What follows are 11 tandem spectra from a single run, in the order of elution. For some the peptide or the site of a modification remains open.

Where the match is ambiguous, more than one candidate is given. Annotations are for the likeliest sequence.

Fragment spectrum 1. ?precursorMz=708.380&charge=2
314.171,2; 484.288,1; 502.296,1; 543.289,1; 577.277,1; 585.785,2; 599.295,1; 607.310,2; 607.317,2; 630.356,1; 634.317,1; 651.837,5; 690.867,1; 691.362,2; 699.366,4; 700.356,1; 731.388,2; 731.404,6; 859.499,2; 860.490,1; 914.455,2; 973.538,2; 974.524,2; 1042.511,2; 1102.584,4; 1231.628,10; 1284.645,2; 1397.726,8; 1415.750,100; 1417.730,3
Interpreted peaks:
mz,ion
502.296,y4
630.356,y5
731.404,y6
859.499,y7
973.538,y8
1102.584,y9
1231.628,y10
651.837,y11++
314.171,b3
914.455,b8
1042.511,b9
585.785,b10++
484.288,y4-H2O
543.289,y9-NH3++
607.310,y10-H2O++
1284.645,y11-H2O
577.277,b10-NH3++
699.366,prec-H2O++
1415.750,prec
Ranked matches:
- LAEQ(deam)NKTQQQVK (tentative)
- LAEQN(deam)KTQQQVK (tentative)
The doubt is over which residue is modified.

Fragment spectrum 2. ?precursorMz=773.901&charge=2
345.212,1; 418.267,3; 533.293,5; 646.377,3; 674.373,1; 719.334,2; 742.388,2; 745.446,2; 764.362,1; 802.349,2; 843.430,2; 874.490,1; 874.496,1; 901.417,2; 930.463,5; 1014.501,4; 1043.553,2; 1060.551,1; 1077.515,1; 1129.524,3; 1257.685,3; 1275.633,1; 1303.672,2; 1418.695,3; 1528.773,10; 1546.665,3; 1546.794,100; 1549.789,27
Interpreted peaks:
mz,ion
345.212,y3
674.373,y6
874.490,y8
1060.551,y10
1275.633,y12
Ranked matches:
- GNVTNGETVTLDPTK selected as M+1 (fairly confident)
Bond coverage: 5 of 14

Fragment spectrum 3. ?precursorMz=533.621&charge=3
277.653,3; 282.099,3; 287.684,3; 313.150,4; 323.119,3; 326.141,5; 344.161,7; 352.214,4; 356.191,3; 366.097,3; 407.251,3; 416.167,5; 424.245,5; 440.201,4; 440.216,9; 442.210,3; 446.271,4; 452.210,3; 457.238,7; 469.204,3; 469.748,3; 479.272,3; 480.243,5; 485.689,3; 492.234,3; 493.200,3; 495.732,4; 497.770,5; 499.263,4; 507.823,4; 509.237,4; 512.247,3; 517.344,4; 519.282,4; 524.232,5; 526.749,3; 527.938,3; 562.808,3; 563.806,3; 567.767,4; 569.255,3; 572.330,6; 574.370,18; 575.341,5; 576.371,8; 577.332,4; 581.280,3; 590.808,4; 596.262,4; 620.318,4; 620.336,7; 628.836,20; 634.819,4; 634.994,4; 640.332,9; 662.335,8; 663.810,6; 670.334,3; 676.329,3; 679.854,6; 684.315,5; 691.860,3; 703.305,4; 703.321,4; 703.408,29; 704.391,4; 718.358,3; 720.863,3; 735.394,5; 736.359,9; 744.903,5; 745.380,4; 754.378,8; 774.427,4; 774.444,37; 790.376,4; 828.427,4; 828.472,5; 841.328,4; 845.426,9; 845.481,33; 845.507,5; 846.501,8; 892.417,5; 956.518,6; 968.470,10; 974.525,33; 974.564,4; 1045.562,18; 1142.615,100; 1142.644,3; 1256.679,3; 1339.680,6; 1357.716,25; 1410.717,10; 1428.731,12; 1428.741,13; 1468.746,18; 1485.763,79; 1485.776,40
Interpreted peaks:
mz,ion
517.344,y4
574.370,y5
287.684,y5++
703.408,y6
774.444,y7
845.481,y8
974.525,y9
1045.562,y10
1142.615,y11
628.836,y12++
1357.716,y13
1428.741,y14
1485.763,y15
457.238,b5
754.378,b8
956.518,y9-H2O
562.808,y11-H2O++
620.318,y12-NH3++
1339.680,y13-H2O
1410.717,y14-H2O
1468.746,y15-NH3
440.216,b5-NH3
736.359,b8-H2O
718.358,b15-NH3++
527.938,prec-NH3+++
313.150,internal TNP
569.255,internal PAEAAE
Ranked matches:
- IGATNPAEAAEGTIRK (confident)
Bond coverage: 12 of 15

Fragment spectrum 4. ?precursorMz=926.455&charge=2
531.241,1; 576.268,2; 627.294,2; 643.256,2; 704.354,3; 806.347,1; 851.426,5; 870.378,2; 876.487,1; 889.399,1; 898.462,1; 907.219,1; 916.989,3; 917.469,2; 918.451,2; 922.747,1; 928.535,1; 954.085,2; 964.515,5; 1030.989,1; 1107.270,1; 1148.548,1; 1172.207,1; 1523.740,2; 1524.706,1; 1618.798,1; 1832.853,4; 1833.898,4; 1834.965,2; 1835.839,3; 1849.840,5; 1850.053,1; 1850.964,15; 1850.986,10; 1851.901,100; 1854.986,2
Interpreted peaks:
mz,ion
576.268,y5
704.354,y6
851.426,y7
964.515,y8
1523.740,y13
531.241,b5
1148.548,b10
1618.798,y14-H2O
643.256,b6-NH3
870.378,b8-H2O
1851.901,prec
Ranked matches:
- TNISDEEVIFKEQN(deam)GK (leaning)
- TNISDEEVIFKEQ(deam)NGK (doubtful)
The doubt is over which residue is modified.

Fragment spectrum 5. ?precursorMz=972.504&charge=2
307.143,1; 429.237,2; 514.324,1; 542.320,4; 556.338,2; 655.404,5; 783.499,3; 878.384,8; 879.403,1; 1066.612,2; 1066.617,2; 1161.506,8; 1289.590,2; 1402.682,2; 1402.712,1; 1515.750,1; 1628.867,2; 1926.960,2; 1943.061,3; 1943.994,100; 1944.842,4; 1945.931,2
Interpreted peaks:
mz,ion
307.143,y2
878.384,y7
1161.506,y10
1289.590,y11
1402.682,y12
1515.750,y13
1628.867,y14
429.237,b4
542.320,b5
655.404,b6
783.499,b7
1066.612,b10
514.324,a5
1943.994,prec
Ranked matches:
- VSQ(deam)LLIKPADPNC(cam)TVC(cam)K (fairly confident)
Bond coverage: 7 of 16

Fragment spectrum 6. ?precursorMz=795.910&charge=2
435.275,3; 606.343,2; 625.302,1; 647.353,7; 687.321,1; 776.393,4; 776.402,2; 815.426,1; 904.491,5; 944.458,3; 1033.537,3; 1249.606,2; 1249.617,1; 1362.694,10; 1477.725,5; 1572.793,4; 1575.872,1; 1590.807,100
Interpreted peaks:
mz,ion
435.275,y3
647.353,y5
776.393,y6
904.491,y7
1033.537,y8
1249.606,y10
625.302,y10++
1362.694,y11
1477.725,y12
687.321,b6
815.426,b7
944.458,b8
1590.807,prec
Ranked matches:
- IDLSEEKEPDIFR (confident)
Bond coverage: 8 of 12

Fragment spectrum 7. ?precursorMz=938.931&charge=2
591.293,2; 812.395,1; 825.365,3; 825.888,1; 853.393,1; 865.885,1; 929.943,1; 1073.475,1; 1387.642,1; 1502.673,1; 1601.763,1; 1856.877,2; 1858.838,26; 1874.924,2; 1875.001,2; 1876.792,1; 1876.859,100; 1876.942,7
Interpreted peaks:
mz,ion
591.293,y5
853.393,y7
1073.475,y9
1387.642,y12
1502.673,y13
825.365,y14++
865.885,b15++
929.943,prec-H2O++
1876.859,prec
Ranked matches:
- QVFDGEKGYFDQMGQK (fairly confident)
Bond coverage: 7 of 15

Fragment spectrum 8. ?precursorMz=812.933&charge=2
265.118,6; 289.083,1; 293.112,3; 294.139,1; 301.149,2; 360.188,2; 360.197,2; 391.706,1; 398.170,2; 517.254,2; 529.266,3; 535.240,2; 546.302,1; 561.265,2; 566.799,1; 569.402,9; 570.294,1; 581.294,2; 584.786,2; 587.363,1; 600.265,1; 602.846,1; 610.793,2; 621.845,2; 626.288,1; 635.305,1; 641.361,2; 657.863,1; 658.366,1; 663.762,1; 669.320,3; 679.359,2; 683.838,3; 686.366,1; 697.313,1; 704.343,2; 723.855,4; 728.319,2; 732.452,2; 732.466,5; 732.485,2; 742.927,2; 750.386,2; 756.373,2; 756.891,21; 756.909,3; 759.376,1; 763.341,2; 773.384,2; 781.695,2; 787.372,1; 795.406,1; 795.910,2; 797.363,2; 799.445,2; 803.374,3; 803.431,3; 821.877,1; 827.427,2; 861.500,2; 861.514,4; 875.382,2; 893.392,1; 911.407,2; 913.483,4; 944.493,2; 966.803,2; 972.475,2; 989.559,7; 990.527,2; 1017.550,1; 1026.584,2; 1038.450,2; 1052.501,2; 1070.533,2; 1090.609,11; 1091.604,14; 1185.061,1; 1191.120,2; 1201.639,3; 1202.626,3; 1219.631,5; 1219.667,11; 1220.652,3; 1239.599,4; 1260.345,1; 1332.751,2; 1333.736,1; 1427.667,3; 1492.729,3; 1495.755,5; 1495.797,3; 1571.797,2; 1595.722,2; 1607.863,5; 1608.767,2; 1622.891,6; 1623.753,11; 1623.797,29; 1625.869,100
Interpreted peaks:
mz,ion
569.402,y5
732.466,y6
861.514,y7
989.559,y8
1090.609,y9
1219.667,y10
1332.751,y11
1495.797,y12
293.112,b2
535.240,b4
893.392,b7
1201.639,y10-H2O
1202.626,y10-NH3
657.863,y11-H2O++
658.366,y11-NH3++
875.382,b7-H2O
1038.450,b8-H2O
265.118,a2
1091.604,y9 M+1
Ranked matches:
- EYIQ(deam)TQEYPLVIK (leaning)
- EYIQTQ(deam)EYPLVIK (doubtful)
The doubt is over which residue is modified.

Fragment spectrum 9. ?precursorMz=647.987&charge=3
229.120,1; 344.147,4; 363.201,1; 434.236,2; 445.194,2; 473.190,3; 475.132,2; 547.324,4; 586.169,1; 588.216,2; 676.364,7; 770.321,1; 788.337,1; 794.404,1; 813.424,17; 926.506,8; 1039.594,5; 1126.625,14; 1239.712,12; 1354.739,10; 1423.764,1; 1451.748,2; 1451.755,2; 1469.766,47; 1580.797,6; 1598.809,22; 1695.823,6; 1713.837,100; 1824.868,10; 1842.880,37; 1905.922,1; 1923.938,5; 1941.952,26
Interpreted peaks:
mz,ion
926.506,y7
1039.594,y8
1126.625,y9
1239.712,y10
1354.739,y11
1469.766,y12
1598.809,y13
1713.837,y14
229.120,b2
344.147,b3
473.190,b4
588.216,b5
1451.755,y12-H2O
1580.797,y13-H2O
1695.823,y14-H2O
445.194,a4
1941.952,prec
475.132,internal DDED
Ranked matches:
- IDDEDDISLQ(-nh3)RLDRQK (doubtful)
- IDDEDDISLQRLDRQ(-nh3)K (doubtful)
The doubt is over which residue is modified.

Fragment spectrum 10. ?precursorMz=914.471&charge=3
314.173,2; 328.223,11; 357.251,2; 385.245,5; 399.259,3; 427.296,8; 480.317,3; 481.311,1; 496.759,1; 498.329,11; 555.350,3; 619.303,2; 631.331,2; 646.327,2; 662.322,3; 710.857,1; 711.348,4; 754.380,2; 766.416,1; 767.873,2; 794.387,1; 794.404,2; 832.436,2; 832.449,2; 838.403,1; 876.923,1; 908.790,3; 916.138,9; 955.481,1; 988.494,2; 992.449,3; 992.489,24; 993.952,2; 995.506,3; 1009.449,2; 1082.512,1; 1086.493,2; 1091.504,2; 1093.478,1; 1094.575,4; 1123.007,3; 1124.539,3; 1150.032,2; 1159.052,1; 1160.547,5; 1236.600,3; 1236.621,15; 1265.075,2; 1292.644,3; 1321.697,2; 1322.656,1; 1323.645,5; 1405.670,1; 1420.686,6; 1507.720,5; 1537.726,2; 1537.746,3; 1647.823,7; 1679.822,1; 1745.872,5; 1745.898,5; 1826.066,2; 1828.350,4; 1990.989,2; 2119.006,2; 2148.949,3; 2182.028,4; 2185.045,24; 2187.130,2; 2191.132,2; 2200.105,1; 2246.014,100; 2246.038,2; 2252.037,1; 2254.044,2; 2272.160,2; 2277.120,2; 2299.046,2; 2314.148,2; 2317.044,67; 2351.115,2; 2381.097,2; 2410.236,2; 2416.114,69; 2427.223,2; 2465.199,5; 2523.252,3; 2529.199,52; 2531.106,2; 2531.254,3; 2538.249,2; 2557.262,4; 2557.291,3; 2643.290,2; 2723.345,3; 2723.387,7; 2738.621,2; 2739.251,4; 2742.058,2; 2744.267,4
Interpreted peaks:
mz,ion
832.436,y8
995.506,y9
1094.575,y10
1321.697,y12
794.404,y14++
2557.262,y23
314.173,b3
555.350,b5
646.327,b12++
1420.686,b13
710.857,b13++
767.873,b14++
1647.823,b15
955.481,b17++
2410.236,y22-H2O
908.790,prec-NH3+++
Ranked matches:
- AIELKPDMANAHQ(deam)NLVYTIIGDDAK (leaning)

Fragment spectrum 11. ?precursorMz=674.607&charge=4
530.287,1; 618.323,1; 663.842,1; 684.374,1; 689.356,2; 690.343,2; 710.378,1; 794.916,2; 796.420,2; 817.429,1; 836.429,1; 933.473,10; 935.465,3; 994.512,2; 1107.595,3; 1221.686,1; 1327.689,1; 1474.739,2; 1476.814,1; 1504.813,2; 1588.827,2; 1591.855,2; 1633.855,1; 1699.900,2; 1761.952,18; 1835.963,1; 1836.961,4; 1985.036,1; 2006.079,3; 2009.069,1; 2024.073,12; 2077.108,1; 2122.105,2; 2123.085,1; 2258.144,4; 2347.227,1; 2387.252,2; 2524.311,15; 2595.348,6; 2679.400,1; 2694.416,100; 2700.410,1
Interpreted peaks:
mz,ion
618.323,y7
689.356,y8
836.429,y9
933.473,y10
1327.689,y13
1474.739,y14
1985.036,y18
2122.105,y19
2387.252,y21
796.420,y21+++
2524.311,y22
2595.348,y23
710.378,b6
994.512,b8
1107.595,b9
684.374,b11++
1504.813,b12
1633.855,b13
817.429,b13++
1761.952,b14
2006.079,b16
2077.108,b17
2347.227,b20
1476.814,a12
2694.416,prec
Ranked matches:
- VAHKHHFHILFHEKPFAGVNGSGK selected as M+1 (confident)
Bond coverage: 16 of 23

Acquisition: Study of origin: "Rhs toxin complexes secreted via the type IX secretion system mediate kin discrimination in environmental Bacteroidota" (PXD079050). Sample from Chryseobacterium nematophagum. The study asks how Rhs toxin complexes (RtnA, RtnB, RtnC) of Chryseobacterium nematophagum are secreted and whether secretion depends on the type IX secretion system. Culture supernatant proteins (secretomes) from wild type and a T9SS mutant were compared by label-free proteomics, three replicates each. Sample conditions: material: culture supernatant (secreted proteins); time: overnight culture; extract: TCA precipitation. The protease here was trypsin. Instrument: timsTOF HT.